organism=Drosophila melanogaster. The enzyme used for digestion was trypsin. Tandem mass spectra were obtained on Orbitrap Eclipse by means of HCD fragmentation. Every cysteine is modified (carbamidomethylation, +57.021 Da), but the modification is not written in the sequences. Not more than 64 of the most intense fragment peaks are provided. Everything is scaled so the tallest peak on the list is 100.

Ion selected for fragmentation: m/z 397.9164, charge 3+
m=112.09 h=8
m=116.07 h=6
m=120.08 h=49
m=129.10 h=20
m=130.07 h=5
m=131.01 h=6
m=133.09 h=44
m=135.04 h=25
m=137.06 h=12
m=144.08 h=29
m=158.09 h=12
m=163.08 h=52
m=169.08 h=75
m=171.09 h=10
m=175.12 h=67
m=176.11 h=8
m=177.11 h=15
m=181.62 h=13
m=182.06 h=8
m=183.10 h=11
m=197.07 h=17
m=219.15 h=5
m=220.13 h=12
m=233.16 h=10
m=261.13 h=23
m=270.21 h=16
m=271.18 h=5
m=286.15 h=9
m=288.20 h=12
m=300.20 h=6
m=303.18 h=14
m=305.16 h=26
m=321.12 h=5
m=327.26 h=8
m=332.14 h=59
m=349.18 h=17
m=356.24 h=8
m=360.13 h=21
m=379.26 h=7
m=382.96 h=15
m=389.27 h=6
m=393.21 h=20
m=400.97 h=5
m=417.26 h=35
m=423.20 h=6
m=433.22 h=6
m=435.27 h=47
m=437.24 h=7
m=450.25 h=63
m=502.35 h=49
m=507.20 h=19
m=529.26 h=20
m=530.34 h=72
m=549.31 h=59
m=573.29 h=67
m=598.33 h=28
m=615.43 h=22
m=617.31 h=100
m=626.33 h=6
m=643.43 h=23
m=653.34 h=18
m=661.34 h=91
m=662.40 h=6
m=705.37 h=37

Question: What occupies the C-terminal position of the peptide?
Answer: Residue: arginine (R).

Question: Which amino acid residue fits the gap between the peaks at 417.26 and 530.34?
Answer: Measured gap 113.08 versus residue mass 113.08: a match to leucine or isoleucine (L/I).

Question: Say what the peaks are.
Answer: 112.09 = immonium R-NH3 | 120.08 = immonium F | 158.09 = y(1)-NH3+ | 175.12 = y(1)+ | 286.15 = y(2)-NH3+ | 303.18 = y(2)+ | 389.27 = a(3)+ | 417.26 = b(3)+ | 433.22 = y(3)-NH3+ | 450.25 = y(3)+ | 502.35 = a(4)+ | 530.34 = b(4)+ | 549.31 = y(4)+ | 615.43 = a(5)+ | 643.43 = b(5)+ | 662.40 = y(5)+

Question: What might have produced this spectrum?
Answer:
1) RLFLIVFQR (0.99)

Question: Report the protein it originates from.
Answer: Nuclear cap-binding protein subunit 1 (Cbp80, Q7K4N3), residues 718 to 726.